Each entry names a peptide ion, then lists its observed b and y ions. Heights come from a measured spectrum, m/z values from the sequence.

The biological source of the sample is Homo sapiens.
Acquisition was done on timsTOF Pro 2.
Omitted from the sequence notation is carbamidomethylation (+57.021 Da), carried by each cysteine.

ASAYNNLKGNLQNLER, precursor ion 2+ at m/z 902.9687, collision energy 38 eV
531.289 : 45 = y4
621.263 : 45 = b6
659.347 : 12 = y5
734.347 : 100 = b7
862.442 : 67 = b8
886.474 : 29 = y7
919.463 : 66 = b9
943.496 : 100 = y8
1071.591 : 63 = y9
1388.692 : 55 = b13

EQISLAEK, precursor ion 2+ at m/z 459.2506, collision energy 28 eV
258.108 : 18 = b2
276.155 : 16 = y2
347.193 : 28 = y3
371.193 : 11 = b3
460.277 : 17 = y4
547.309 : 62 = y5
571.309 : 4 = b5
642.346 : 7 = b6
660.393 : 100 = y6
771.388 : 2 = b7
788.451 : 8 = y7

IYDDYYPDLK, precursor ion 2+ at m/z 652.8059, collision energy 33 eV
260.197 : 21 = y2
277.155 : 30 = b2
375.224 : 17 = y3
392.182 : 13 = b3
472.277 : 59 = y4
507.209 : 16 = b4
635.340 : 78 = y5
670.272 : 20 = b5
798.403 : 39 = y6
833.335 : 12 = b6
913.430 : 43 = y7
930.388 : 9 = b7
1028.457 : 100 = y8
1045.415 : 5 = b8
1158.499 : 13 = b9
1191.521 : 49 = y9

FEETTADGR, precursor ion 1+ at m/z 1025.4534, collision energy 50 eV
406.161 : 78 = b3
519.252 : 42 = y5
620.300 : 58 = y6
679.293 : 70 = b6
749.342 : 100 = y7
851.342 : 58 = b8

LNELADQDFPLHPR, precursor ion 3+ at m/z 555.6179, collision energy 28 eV
228.134 : 24 = b2
272.172 : 34 = y2
310.187 : 33 = y5(2+)
357.177 : 37 = b3
383.722 : 37 = y6(2+)
409.231 : 27 = y3
441.235 : 14 = y7(2+)
470.261 : 8 = b4
505.264 : 23 = y8(2+)
522.315 : 31 = y4
541.298 : 3 = b5
562.778 : 24 = y9(2+)
598.296 : 73 = y10(2+)
619.367 : 100 = y5
654.838 : 32 = y11(2+)
656.325 : 10 = b6
719.360 : 49 = y12(2+)
766.436 : 40 = y6
776.381 : 29 = y13(2+)
784.384 : 16 = b7
881.463 : 19 = y7
899.411 : 17 = b8
1009.521 : 3 = y8
1046.479 : 13 = b9
1124.548 : 11 = y9
1195.585 : 7 = y10
1308.670 : 13 = y11

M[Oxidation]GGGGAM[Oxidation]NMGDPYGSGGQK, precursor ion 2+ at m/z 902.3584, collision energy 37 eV
262.086 : 40 = b3
319.107 : 100 = b4
332.193 : 9 = y3
389.214 : 48 = y4
533.268 : 63 = y6
793.384 : 41 = y8
896.306 : 52 = b10
908.411 : 31 = y9
1011.333 : 8 = b11
1210.516 : 40 = y12

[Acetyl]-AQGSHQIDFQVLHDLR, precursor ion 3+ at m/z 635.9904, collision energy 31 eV
288.203 : 39 = y2
299.135 : 65 = b3
386.167 : 25 = b4
403.230 : 50 = y3
440.201 : 100 = b8(2+)
513.736 : 72 = b9(2+)
540.289 : 38 = y4
627.299 : 72 = b11(2+)
628.343 : 67 = y10(2+)
651.285 : 33 = b6
653.373 : 85 = y5
692.373 : 48 = y11(2+)
752.441 : 82 = y6
760.902 : 20 = y12(2+)
764.369 : 80 = b7
832.929 : 49 = y14(2+)
879.396 : 41 = b8
880.500 : 51 = y7
1026.464 : 18 = b9
1027.568 : 18 = y8
1154.522 : 24 = b10
1253.591 : 22 = b11
1255.679 : 19 = y10

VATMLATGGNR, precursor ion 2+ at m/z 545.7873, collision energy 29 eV
272.160 : 16 = b3
289.162 : 10 = y2
346.183 : 12 = y3
403.201 : 29 = b4
403.205 : 10 = y4
504.252 : 42 = y5
516.285 : 7 = b5
575.290 : 100 = y6
587.322 : 4 = b6
688.370 : 80 = b7
688.374 : 93 = y7
745.391 : 4 = b8
802.413 : 5 = b9
819.414 : 26 = y8
916.456 : 5 = b10
920.462 : 40 = y9
991.499 : 23 = y10

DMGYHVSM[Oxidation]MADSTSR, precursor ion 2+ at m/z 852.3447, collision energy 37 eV
304.096 : 59 = b3
450.231 : 46 = y4
565.258 : 41 = y5
604.218 : 69 = b5
636.295 : 53 = y6
703.287 : 100 = b6
767.335 : 35 = y7
914.371 : 81 = y8
937.354 : 51 = b8
1001.403 : 49 = y9
1100.471 : 64 = y10
1254.459 : 37 = b11

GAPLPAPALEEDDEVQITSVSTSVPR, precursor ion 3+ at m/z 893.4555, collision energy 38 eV
272.172 : 38 = y2
339.203 : 38 = b4
371.240 : 68 = y3
467.254 : 59 = y9(2+)
507.293 : 46 = b6
559.320 : 40 = y5
646.352 : 46 = y6
701.880 : 77 = y13(2+)
745.420 : 57 = y7
788.466 : 17 = b9
832.452 : 46 = y8
881.429 : 51 = y16(2+)
917.509 : 23 = b10
933.500 : 100 = y9
945.950 : 62 = y17(2+)
1046.552 : 19 = b11
1046.584 : 33 = y10
1086.537 : 35 = y20(2+)
1122.056 : 32 = y21(2+)
1170.582 : 33 = y22(2+)
1276.606 : 9 = b13
1405.648 : 35 = b14
1504.717 : 42 = b15

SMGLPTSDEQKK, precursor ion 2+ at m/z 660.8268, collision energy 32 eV
219.080 : 28 = b2
276.101 : 44 = b3
389.185 : 45 = b4
403.266 : 22 = y3
486.238 : 32 = b5
532.309 : 17 = y4
587.286 : 51 = b6
674.318 : 28 = b7
734.368 : 42 = y6
789.345 : 13 = b8
835.416 : 29 = y7
932.468 : 100 = y8
1045.552 : 20 = y9
1046.446 : 30 = b10
1102.574 : 35 = y10